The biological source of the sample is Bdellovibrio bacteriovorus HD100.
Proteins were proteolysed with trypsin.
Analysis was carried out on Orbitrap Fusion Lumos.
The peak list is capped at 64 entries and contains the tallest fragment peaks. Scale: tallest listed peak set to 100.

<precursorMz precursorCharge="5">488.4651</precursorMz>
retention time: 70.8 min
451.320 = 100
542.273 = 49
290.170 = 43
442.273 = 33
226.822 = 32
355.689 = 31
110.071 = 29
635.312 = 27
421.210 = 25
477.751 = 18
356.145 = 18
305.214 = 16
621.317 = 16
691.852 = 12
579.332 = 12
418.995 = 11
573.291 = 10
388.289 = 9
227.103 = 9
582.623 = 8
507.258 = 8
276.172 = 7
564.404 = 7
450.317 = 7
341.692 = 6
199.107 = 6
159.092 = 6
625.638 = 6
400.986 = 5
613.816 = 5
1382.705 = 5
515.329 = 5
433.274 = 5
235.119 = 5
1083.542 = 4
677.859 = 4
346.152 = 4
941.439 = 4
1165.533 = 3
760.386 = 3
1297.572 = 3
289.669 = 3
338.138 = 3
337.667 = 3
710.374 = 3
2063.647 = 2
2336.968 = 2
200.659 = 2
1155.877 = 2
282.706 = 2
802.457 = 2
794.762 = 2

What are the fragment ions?
Imm-H (110.07); Imm-W (159.09); int. PE-CO (199.11); int. PE (227.10); int. HP (235.12); y2^2 (282.71); b2^2 (290.17); tag ion (305.21); b3^2 (355.69); int. PEE (356.15); b4^2 (421.21); b1 (442.27); y1 (451.32); b5^2 (477.75); b9^3 (507.26); b6^2 (542.27); y2 (564.40); b2 (579.33); b11^3 (582.62); b12^3 (625.64); b7^2 (635.31); b8^2 (691.85); b3 (710.37); b9^2 (760.39); b6 (1083.54); b8 (1382.71)

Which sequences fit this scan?
1. (+304.21)-HHMMLEWIHPEELK(+304.21) [very strong, 99%]

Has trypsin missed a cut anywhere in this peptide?
None.